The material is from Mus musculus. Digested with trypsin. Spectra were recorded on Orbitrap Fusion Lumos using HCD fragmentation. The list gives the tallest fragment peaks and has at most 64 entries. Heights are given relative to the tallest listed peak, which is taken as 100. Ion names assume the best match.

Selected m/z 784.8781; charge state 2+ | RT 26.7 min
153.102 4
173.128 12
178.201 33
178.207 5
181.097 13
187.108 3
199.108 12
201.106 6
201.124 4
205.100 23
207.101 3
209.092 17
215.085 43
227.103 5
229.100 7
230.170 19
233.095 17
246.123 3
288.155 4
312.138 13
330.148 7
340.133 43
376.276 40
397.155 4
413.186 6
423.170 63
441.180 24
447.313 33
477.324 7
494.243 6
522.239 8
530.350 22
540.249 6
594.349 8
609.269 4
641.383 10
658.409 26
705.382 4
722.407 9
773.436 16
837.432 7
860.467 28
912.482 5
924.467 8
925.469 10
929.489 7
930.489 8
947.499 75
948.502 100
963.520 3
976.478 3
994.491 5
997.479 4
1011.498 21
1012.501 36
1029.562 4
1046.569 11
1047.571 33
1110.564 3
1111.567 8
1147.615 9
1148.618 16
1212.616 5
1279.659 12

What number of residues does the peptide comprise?
Length: 12 residues.

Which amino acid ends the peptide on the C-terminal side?
Lysine (K).

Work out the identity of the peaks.
376.276 = y1+ +K(+229.16), 447.313 = y2+ +A, 594.349 = y3+ +M(+15.99), 722.407 = y4+ +Q, 837.432 = y5+ +D, 924.467 = y6+ +S, 1011.498 = y7+ +S, 1110.564 = y8+ +V, 227.103 = b2+ +EP, 530.350 = y3-CH4SO+, 658.409 = y4-CH4SO+, 705.382 = y4-NH3+, 773.436 = y5-CH4SO+, 860.467 = y6-CH4SO+, 947.499 = y7-CH4SO+, 1046.569 = y8-CH4SO+, 1147.615 = y9-CH4SO+, 209.092 = b2-H2O+, 340.133 = b3-H2O+, 441.180 = b4-H2O+, 540.249 = b5-H2O+, 199.108 = a2+, 330.148 = a3+, 288.155 = internal-TVS, 230.170 = whole tag

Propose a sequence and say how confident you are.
{"EPMTVSSDQM(+15.99)AK(+229.16)": "99%"}

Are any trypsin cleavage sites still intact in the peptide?
No site was missed.

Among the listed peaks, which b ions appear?
b2.

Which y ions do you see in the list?
y1, y2, y3, y4, y5, y6, y7 and y8.